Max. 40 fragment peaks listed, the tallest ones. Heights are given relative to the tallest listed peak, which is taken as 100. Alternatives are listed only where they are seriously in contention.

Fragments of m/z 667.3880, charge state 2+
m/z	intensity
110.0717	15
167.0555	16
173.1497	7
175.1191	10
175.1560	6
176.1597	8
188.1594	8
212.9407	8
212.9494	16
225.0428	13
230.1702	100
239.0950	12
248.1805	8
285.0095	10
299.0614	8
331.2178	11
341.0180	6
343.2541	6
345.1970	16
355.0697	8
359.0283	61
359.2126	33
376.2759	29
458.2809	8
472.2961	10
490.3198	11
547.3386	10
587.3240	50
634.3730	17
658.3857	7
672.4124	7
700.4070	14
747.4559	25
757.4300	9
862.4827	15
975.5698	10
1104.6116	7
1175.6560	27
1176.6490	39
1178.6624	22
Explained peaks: tag ion (230.1702), b3 (587.3240), b1 (359.2126), y1 (376.2759), y5 (747.4559), y4 (634.3730), y6 (862.4827), b4 (700.4070), a1 (331.2178), y2 (490.3198), y7 (975.5698), b2 (472.2961), b5 (757.4300), p-H2O++ (658.3857), a4 (672.4124)
Sequences that fit: {"[+229.1629]-ELDLGSNK[+229.1629]": "99%"}
Modified residues: a TMT 6/10/11-plex tag on the N-terminus and a TMT 6/10/11-plex tag on K8
Elemental formula: C52[13C]8H102N12[15N]2O19
Precursor mass error: -3.0 ppm
Intensity explained: 50%
Backbone bonds with an ion: 7 of 7
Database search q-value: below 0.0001

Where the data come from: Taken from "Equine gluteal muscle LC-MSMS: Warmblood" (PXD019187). The sample was taken from Equus caballus. Sample details: strain: Warmblood; material: gluteus medius muscle; mixed groups: myofibrillar myopathy and control horses in one TMT10 set; extract: RIPA buffer protein extract, tryptic peptides. Digestion enzyme: trypsin. Instrument for these spectra: Q Exactive HF.